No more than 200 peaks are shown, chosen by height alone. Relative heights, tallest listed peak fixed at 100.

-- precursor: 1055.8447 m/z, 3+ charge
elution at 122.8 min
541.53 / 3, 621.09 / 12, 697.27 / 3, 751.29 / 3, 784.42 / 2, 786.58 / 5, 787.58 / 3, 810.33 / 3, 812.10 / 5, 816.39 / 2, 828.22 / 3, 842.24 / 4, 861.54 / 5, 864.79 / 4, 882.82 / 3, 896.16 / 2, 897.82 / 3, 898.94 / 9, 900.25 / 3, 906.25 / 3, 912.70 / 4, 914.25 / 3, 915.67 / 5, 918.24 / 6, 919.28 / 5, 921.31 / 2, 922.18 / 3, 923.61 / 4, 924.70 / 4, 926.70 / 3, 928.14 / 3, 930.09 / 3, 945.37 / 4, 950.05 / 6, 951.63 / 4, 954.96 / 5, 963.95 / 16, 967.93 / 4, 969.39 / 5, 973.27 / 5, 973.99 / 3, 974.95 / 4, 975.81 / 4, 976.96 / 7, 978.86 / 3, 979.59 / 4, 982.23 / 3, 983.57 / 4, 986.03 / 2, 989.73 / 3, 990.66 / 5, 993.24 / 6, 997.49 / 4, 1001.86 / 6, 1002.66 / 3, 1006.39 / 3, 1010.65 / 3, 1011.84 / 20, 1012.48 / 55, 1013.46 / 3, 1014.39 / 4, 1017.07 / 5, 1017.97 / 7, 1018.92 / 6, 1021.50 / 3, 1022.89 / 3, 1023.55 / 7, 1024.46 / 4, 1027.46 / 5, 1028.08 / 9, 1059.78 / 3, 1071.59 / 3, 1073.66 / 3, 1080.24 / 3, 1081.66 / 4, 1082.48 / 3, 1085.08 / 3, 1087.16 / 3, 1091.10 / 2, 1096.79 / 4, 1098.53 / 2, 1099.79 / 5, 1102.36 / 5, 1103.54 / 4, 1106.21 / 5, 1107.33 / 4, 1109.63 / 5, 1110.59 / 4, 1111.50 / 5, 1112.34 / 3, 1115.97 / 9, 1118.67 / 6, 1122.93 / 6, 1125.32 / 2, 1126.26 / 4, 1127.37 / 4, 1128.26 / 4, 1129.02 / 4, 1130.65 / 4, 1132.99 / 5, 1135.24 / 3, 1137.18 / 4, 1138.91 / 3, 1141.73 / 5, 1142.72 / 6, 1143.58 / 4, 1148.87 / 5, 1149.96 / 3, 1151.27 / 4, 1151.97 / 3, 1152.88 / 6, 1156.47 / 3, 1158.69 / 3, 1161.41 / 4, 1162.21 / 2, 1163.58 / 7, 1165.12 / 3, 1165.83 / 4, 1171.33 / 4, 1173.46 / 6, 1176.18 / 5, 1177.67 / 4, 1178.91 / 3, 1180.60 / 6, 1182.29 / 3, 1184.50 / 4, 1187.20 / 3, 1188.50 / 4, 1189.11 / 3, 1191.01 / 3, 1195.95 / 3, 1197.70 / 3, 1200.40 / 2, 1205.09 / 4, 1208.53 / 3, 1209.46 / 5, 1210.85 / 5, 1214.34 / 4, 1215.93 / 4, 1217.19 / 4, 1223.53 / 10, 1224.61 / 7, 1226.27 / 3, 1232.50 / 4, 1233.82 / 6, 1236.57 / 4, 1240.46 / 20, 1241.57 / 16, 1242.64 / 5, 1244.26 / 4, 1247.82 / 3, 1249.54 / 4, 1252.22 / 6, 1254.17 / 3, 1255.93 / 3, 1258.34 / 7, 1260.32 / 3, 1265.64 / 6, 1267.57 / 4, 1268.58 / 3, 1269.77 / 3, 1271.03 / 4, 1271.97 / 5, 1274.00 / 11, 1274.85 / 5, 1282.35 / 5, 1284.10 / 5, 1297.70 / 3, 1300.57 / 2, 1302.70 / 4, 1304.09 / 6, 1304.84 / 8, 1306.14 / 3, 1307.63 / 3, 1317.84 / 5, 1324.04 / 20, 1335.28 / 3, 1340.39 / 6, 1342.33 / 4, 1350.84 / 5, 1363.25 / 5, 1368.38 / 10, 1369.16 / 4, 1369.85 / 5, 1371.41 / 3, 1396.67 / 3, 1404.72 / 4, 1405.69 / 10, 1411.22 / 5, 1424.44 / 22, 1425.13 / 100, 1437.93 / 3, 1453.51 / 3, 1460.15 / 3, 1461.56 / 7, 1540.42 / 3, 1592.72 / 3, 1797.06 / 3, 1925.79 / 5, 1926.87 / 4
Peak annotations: [(1240.46, "y10"), (621.09, "y10(2+)"), (1274.00, "y22(2+)"), (1324.04, "y23(2+)"), (898.94, "b16(2+)"), (1925.79, "b17"), (1368.38, "b24(2+)"), (1425.13, "b25(2+)"), (1223.53, "y21(2+) or y10-17"), (1241.57, "y10 13C"), (1926.87, "b17 13C")]
First choice: DQLYVTYFGGHEESGLEPDLEARQLWL
Probability: 99%
Mods: none
Error: +1.0 ppm
Explained intensity: 20%

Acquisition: The sample was taken from Schizosaccharomyces pombe OY26. The proteins had been digested by Asp-N. Peptides were fragmented with CID and the spectra were recorded on LTQ Orbitrap Elite. Fragments were measured at unit resolution, so match them within 0.5 m/z.